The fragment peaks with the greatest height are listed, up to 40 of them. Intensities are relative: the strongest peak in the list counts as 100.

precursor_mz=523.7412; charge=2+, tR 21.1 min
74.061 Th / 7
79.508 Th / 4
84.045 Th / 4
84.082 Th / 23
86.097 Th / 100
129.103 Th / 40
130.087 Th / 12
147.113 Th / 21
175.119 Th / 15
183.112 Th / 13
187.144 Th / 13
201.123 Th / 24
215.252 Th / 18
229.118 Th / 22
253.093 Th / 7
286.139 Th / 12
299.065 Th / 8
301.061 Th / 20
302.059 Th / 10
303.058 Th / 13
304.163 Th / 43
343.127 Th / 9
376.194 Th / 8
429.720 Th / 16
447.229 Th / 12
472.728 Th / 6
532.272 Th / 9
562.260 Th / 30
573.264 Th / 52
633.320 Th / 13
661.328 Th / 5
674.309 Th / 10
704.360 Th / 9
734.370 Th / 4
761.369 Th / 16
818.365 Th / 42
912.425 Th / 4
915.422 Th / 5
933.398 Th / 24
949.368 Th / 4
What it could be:
* IDGSTPGDER, probability 0.99
Modified residues: none
Theoretical neutral mass: 1045.4676 Da
Precursor mass error: +0.2 ppm
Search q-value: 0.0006
Protein match: Chromatin remodeling protein (PF3D7_1104200, Q8IIW0)
Neutral mass: 1045.468 Da
Annotation:
* 175.119 = y1
* 304.163 = y2
* 573.264 = y5
* 674.309 = y6
* 818.365 = y8
* 933.398 = y9
* 229.118 = b2
* 286.139 = b3
* 201.123 = a2
* 74.061 = imm(T)
* 84.045 = imm(E-H2O)
* 86.097 = imm(L/I)

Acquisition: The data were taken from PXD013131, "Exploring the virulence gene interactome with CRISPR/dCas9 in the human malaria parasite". The analysed material came from Plasmodium falciparum 3D7. Formaldehyde cross-linked ring-stage parasites, nuclear chromatin sonicated, anti-HA immunoprecipitation of dCas9-3HA, on-bead trypsin/LysC digestion, C18 StageTip desalting; nanoLC-MS/MS data-dependent label-free on Q Exactive HF-X. Sample conditions: strain: 3D7. The digest was prepared with trypsin. Instrument: Q Exactive HF-X (fragmentation by HCD).